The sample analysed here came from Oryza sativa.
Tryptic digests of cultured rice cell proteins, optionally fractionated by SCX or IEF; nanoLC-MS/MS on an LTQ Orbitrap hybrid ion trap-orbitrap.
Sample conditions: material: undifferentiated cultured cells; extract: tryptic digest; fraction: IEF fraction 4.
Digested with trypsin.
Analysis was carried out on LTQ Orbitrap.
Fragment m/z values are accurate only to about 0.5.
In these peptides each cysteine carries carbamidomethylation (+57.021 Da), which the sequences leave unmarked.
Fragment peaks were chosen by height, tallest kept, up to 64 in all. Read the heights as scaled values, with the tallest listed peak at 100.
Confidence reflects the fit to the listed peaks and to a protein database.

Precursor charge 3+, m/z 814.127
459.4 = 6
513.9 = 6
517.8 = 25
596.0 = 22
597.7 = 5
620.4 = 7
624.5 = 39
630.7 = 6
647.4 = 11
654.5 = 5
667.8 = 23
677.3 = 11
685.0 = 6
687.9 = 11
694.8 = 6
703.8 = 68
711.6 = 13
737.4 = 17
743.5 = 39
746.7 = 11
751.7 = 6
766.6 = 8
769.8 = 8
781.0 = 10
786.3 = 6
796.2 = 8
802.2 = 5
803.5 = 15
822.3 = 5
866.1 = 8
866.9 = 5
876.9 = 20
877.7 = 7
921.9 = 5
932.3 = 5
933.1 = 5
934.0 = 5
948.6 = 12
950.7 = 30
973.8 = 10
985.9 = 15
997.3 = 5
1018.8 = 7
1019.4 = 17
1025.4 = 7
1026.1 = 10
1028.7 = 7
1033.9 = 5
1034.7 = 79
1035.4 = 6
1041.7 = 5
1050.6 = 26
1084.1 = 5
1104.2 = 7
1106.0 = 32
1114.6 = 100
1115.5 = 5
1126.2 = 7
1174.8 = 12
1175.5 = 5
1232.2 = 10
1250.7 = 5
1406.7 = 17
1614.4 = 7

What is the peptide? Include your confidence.
VIQEAFFLASSGRPGPVLVDIPK
Assignment confidence: confident, 99%

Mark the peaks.
  1034.7 y10
  517.8 y10^2
  596.0 y11^2
  624.5 y12^2
  667.8 y13^2
  711.6 y14^2
  746.7 y15^2
  803.5 y16^2
  876.9 y17^2
  950.7 y18^2
  985.9 y19^2
  1050.6 y20^2
  1114.6 y21^2
  948.6 b8
  1019.4 b9
  1250.7 b12
  1406.7 b13
  703.8 b13^2
  781.0 b15^2
  1175.5 b11-H2O
  743.5 y21^3 or b14-H2O^2
  1106.0 y21-H2O^2 or y21-NH3^2

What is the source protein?
Acetolactate synthase 1, chloroplastic (ALS1, Q6K2E8), residues 208 to 230 (other genes whose proteins hold it: 1).